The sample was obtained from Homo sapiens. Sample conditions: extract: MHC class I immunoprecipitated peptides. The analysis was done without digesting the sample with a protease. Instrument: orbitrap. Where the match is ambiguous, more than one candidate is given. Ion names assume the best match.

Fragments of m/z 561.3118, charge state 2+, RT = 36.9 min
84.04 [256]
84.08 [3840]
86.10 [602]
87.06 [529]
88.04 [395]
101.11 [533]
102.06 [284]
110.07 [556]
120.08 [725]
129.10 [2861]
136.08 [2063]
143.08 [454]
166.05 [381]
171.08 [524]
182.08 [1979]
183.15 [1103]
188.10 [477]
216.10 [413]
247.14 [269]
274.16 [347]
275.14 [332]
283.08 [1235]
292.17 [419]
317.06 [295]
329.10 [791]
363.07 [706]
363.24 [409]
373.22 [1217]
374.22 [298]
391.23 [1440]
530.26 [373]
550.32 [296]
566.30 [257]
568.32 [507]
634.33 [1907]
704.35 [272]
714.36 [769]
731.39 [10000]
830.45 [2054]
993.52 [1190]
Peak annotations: y1 at 182.08; y6 at 634.33; y7 at 731.39; y8 at 830.45; y9 at 993.52; b2 at 292.17; b3 at 391.23; y7-NH3 at 714.36; b2-H2O at 274.16; b2-NH3 at 275.14; b3-H2O at 373.22; a1 at 101.11; a3 at 363.24; int AA at 143.08; int PPAAGR at 550.32; imm(K-NH3) at 84.08; imm(Y) at 136.08
First choice: KYVPPAAGRY (confidence 0.99)
Modifications: none
Formula: C53H80N14O13
Cleavages seen: 5 of 9
Organism: Homo sapiens
Observed mass: 1120.609 Da
Order not fixed by the main ion series: P5-R9